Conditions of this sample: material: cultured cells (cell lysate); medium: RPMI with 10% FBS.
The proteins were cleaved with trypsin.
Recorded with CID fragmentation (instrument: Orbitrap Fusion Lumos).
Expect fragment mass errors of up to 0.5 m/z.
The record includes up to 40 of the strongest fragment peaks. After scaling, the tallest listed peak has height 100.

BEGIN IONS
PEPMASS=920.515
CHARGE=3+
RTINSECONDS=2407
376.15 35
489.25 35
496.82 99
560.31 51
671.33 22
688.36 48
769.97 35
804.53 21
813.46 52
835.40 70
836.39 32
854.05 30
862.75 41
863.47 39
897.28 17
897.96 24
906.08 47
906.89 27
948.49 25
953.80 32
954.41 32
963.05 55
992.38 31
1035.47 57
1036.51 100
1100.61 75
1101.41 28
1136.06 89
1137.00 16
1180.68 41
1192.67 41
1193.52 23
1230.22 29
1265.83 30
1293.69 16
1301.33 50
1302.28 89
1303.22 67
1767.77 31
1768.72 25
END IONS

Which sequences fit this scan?
#1 [+229.1629]-AVTGYRDPYTGQSVSLFQALK[+229.1629] [confident, 99%]

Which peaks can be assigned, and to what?
- y1, 376.15
- y2, 489.25
- b7 2+, 496.82
- y3, 560.31
- y4-NH3, 671.33
- y4, 688.36
- b12 2+, 769.97
- b13-H2O 2+, 804.53
- b13 2+, 813.46
- y5, 835.40
- y5 M+1, 836.39
- b14-H2O 2+, 854.05
- b14 2+, 862.75
- b15-H2O 2+, 897.28
- y6, 948.49
- b16 2+, 963.05
- b7, 992.38
- y7, 1035.47
- b17 2+, 1036.51
- b18 2+, 1100.61
- b19 2+, 1136.06
- y19 2+, 1180.68
- b20 2+, 1192.67
- y20 2+, 1230.22
- y14, 1767.77
- y14 M+1, 1768.72

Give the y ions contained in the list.
y1, y2, y3, y4, y5, y6, y7, y14, y19 and y20.

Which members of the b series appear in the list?
b7, b12, b13, b14, b16, b17, b18, b19 and b20.

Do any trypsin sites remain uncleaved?
Yes: after R6 (1 in all).